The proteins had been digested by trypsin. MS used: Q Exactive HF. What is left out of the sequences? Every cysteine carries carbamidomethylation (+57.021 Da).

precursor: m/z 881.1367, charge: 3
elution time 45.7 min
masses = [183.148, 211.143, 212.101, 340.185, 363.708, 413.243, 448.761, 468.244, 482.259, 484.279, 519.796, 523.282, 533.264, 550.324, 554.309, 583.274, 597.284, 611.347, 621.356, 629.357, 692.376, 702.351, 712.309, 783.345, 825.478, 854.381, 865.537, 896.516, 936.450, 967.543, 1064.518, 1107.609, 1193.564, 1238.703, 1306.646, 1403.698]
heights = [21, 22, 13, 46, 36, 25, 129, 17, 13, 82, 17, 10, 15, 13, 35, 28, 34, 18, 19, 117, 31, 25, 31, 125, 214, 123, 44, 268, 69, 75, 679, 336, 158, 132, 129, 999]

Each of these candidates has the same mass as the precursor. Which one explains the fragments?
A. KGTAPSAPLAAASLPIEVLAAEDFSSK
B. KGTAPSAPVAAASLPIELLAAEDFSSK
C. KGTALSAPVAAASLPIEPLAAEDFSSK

Answer: C
Match counts for b and y ions: 5 for A, 5 for B and 21 for C.

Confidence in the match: high
Explained peaks: int. LP-CO 183.148, int. LP 211.143, int. PIE 340.185, b8++ 363.708, b9++ 413.243, b10++ 448.761, y4 468.244, int. PLAAE 482.259, b11++ 484.279, b12++ 519.796, b13-H2O++ 554.309, y5 583.274, y11++ 597.284, b7-H2O 611.347, int. PIEPLA 621.356, b7 629.357, y13++ 702.351, y6 712.309, y7 783.345, b9 825.478, y8 854.381, b10 896.516, b11 967.543, y10 1064.518, b13-H2O 1107.609, y11 1193.564, b14 1238.703, y12 1306.646, y13 1403.698